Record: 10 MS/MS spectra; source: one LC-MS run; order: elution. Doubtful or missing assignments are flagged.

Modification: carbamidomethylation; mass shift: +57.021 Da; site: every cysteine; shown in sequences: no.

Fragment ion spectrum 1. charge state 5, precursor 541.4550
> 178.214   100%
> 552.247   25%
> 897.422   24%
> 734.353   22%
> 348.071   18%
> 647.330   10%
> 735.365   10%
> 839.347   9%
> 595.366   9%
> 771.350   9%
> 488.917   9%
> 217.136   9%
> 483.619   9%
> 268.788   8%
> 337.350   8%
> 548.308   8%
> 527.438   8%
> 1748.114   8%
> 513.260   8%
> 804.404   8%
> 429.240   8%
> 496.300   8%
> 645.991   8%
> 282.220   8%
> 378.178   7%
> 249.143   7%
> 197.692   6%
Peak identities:
  378.178 y3
  552.247 y5
  771.350 b8
  804.404 b15^2+
Hits:
#1 KENAGAAEK[GG]AISVHSTPEGCSSACK (30%)
#2 K[GG]ENAGAAEKAISVHSTPEGCSSACK (25%)
The site of the modification is ambiguous.

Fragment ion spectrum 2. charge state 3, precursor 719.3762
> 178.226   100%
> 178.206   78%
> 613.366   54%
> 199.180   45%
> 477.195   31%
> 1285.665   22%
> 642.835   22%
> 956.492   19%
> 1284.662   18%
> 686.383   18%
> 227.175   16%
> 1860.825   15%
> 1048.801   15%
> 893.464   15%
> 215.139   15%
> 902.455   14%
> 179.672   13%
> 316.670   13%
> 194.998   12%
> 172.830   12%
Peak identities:
  613.366 y5
  1284.662 y10
  642.835 y10^2+
  227.175 b2
  199.180 a2
  1285.665 y10 iso1
Hits:
#1 LLQTTNNSPMNSK[GG]PQQIK (60%)

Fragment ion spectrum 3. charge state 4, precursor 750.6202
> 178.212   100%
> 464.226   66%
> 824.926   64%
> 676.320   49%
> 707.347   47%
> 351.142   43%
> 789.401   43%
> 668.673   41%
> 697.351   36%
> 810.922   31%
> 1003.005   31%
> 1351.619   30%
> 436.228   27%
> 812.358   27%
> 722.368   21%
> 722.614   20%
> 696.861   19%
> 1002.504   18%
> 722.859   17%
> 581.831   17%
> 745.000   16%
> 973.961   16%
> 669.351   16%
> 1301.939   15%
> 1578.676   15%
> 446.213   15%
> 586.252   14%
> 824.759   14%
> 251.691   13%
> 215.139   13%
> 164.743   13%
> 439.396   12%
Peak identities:
  812.358 y8
  1351.619 y12
  676.320 y12^2+
  581.831 b10^2+
  696.861 b12^2+
  789.401 b14^2+
  824.926 b15^2+
Hits:
#1 RPLRPQVVTDDDGQAPEAK[GG]DGSSFSGR (60%)

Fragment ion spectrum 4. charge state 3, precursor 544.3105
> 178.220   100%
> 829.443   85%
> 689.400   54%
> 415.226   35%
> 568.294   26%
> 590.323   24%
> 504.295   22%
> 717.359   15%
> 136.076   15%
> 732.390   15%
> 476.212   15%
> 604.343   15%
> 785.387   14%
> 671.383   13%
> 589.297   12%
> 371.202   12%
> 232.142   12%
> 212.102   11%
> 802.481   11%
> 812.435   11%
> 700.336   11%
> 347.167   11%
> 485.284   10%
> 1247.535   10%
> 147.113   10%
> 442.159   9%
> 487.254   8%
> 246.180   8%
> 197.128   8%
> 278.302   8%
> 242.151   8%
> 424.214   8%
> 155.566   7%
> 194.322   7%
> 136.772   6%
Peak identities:
  147.113 y1
  732.390 y6
  829.443 y7
  415.226 y7^2+
  689.400 b5
  802.481 b6
  671.383 b5-H2O
  442.159 internal-PNDD
Hits:
#1 K[GG]SIFVLPNDDLKK (90%)
Modifications: a diglycine remnant of ubiquitin on K1 | Calculated mass: 1629.9090 Da | Protein: Nucleosome-remodeling factor subunit BPTF (BPTF, Q12830) | Organism: Homo sapiens

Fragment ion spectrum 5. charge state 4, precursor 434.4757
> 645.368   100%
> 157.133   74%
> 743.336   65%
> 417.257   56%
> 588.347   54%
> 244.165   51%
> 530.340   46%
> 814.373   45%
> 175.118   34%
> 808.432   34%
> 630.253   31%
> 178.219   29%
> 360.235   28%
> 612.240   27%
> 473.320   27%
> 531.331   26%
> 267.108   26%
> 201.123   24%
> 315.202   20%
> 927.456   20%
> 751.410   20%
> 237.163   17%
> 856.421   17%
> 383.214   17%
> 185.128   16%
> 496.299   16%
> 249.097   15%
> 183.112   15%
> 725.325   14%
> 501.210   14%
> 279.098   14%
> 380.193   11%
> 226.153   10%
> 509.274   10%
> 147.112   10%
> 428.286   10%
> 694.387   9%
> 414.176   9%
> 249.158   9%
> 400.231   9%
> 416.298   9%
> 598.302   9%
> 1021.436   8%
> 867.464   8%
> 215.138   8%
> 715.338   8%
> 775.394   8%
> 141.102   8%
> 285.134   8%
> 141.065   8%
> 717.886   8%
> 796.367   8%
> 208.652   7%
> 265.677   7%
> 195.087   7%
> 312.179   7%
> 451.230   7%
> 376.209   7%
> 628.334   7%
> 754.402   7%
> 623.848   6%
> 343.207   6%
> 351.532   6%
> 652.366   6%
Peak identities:
  175.118 y1
  417.257 y2
  530.340 y3
  265.677 y3^2+
  645.368 y4
  808.432 y5
  185.128 b2
  451.230 b4
  598.302 b5
  814.373 b7
  927.456 b8
  400.231 y2-NH3
  796.367 b7-H2O
  157.133 a2
  380.193 internal-LEH
  414.176 internal-EHF
  501.210 internal-HFTD
Hits:
#1 ALEHFTDLYDIK[GG]R (99%)
Modifications: a diglycine remnant of ubiquitin on K12 | Calculated mass: 1733.8737 Da | Protein: Clathrin heavy chain 1 (CLTC, Q00610) | Organism: Homo sapiens

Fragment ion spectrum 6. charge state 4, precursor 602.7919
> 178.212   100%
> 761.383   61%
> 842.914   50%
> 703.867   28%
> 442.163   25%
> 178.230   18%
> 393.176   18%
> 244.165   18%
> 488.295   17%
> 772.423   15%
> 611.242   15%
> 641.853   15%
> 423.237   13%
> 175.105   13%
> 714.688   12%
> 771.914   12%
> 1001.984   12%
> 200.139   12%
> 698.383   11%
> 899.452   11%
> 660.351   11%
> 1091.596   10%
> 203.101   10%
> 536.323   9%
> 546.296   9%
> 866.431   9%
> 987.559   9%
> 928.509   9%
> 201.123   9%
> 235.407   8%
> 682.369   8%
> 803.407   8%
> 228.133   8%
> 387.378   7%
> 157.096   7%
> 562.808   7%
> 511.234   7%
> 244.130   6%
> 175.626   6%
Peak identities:
  244.165 y2
  244.130 y4^2+
  928.509 y7
  1091.596 y8
  546.296 y8^2+
  660.351 y10^2+
  703.867 y11^2+
  761.383 y12^2+
  842.914 y13^2+
  899.452 y14^2+
  203.101 b2
  611.242 b6
  175.105 a2
Hits:
#1 TTGFGM[Oxidation]IYDSLDYAK[GG]KNEPK (50%)
#2 TTGFGM[Oxidation]IYDSLDYAKK[GG]NEPK (50%)
The site of the modification is ambiguous.
Protein: Small ribosomal subunit protein eS24 (RPS24, P62847) | Organism: Homo sapiens

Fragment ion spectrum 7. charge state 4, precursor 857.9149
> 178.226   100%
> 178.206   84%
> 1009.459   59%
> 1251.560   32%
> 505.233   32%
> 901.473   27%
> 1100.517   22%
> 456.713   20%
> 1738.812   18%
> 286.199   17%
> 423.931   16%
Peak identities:
  1009.459 y8
  505.233 y8^2+
  1251.560 y11
  901.473 b9
Hits:
#1 GTAERTLATLSENNMEAKFLGNAPCGHYTFK (60%)

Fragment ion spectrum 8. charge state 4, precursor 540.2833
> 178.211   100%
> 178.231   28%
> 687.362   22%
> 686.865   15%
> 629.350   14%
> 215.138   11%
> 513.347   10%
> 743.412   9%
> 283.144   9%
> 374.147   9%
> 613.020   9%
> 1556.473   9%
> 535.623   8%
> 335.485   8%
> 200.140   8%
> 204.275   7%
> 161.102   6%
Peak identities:
  629.350 y10^2+
  686.865 y11^2+
  743.412 y12^2+
  374.147 b3
  687.362 y11^2+ iso1
Hits:
#1 CNVWILDGDLYHK[GG]GLLK (75%)
#2 CNVWILDGDLYHKGLLK[GG] (10%)
The site of the modification is ambiguous.

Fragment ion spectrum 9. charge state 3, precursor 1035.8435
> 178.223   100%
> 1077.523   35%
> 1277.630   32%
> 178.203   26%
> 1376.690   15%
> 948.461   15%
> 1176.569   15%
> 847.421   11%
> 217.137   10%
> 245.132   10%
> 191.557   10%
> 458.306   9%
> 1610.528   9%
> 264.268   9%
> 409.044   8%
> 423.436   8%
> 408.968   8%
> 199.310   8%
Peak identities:
  847.421 y7
  948.461 y8
  1077.523 y9
  1176.569 y10
  1277.630 y11
  1376.690 y12
  245.132 b2
  217.137 a2
Hits:
#1 MLLADQGQSWK[GG]EEVVTVETWQEGSLK (90%)
Modifications: a diglycine remnant of ubiquitin on K11 | Calculated mass: 3104.5125 Da | Protein: Glutathione S-transferase P (GSTP1, P09211) | Organism: Homo sapiens

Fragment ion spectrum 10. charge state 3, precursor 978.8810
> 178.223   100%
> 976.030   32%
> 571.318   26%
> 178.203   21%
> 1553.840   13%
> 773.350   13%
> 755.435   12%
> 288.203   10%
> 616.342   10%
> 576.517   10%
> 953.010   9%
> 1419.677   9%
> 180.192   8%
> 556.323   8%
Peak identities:
  288.203 y2
  571.318 y5
  755.435 y7
  976.030 y17^2+
  616.342 b5
Hits:
#1 FINQLLGVVPLSTPTEDK[GG]LALPADIR (60%)

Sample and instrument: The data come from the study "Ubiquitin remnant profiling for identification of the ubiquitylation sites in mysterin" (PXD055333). Material from Homo sapiens was analysed. Conditions of this sample: strain: HEK293T; material: cells; genotype: mysterin wild type overexpression; extract: K-ε-GG ubiquitin remnant peptide enrichment. Protease used: trypsin. These are HCD spectra acquired on Orbitrap Fusion Lumos.